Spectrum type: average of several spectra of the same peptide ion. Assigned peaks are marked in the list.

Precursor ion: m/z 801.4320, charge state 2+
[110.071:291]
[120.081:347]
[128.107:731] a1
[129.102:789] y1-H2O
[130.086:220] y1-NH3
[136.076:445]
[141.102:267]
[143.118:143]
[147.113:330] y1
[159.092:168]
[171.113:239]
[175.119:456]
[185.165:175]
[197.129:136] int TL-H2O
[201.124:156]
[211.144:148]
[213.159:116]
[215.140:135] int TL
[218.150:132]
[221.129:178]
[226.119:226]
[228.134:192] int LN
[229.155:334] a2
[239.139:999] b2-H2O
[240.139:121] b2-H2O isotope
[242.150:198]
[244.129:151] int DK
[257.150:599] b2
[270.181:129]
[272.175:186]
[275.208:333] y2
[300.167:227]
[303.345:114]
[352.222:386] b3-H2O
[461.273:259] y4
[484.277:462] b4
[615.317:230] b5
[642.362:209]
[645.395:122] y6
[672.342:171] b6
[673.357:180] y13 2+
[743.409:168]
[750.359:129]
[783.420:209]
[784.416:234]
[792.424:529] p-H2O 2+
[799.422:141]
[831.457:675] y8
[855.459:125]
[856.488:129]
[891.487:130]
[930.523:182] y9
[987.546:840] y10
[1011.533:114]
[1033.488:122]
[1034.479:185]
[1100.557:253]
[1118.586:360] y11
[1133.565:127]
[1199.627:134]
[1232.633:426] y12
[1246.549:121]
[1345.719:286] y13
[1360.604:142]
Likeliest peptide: [Acetyl]-ITLNMGVGEAIADKK
Certainty: 0.99
Lower-ranked matches: none
Modifications: acetylation on the N-terminus
Elemental formula: C69H120N18O23S
Matched intensity: 59%
Protein match: Large ribosomal subunit protein uL5 (rplE, P62399)
Location: 34-48
Protein's organism: Escherichia coli
Stretches of unproven order: I1-T2, G8-E9, A10-I11, A12-D13

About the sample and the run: Organism(s): Escherichia coli. Precursors were fragmented using HCD.